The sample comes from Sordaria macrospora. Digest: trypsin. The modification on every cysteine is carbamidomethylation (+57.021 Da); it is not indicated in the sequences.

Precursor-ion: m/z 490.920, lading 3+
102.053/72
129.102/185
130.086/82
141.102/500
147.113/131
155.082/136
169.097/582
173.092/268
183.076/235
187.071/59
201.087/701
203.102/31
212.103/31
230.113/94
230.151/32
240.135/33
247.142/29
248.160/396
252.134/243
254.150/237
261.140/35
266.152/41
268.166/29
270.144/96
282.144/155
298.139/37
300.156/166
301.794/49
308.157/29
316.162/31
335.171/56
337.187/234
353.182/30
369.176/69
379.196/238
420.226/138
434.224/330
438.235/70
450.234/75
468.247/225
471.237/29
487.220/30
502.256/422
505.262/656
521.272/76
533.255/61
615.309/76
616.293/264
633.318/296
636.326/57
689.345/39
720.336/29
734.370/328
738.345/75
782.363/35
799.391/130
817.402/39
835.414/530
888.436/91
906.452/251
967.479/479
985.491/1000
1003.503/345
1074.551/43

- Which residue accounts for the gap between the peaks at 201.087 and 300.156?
  Gap: 99.069 | Match: valine (V) | Residue mass: 99.068

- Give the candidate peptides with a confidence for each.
  EAVPAPATTQAGETK
P(correct): 99%
Next best: none found

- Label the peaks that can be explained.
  [(102.053, "a1"), (129.102, "y1-H2O"), (130.086, "y1-NH3"), (141.102, "internal-PA-CO"), (147.113, "y1"), (169.097, "internal-PA"), (173.092, "a2"), (183.076, "b2-H2O"), (187.071, "internal-GE"), (201.087, "b2"), (203.102, "internal-TT"), (212.103, "internal-TQ-H2O"), (230.113, "internal-TQ"), (230.151, "y2-H2O"), (240.135, "internal-APA"), (248.160, "y2"), (252.134, "internal-PAT-H2O"), (266.152, "internal-PAP"), (268.166, "internal-AVP"), (270.144, "internal-PAT"), (282.144, "b3-H2O"), (300.156, "b3"), (308.157, "y6-H2O^2"), (337.187, "internal-PAPA"), (379.196, "b4-H2O"), (434.224, "y4"), (438.235, "internal-PAPAT"), (450.234, "b5-H2O"), (468.247, "b5"), (502.256, "y10^2"), (505.262, "y5"), (615.309, "y6-H2O"), (616.293, "y6-NH3"), (633.318, "y6"), (734.370, "y7"), (817.402, "y8-H2O"), (835.414, "y8"), (888.436, "y9-H2O"), (906.452, "y9"), (985.491, "y10-H2O"), (1003.503, "y10"), (1074.551, "y11")]

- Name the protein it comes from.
  PWWP domain-containing protein (SMACR_04341, A0A8S9A1I4), residues 24 to 38.

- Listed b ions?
  b2, b3 and b5.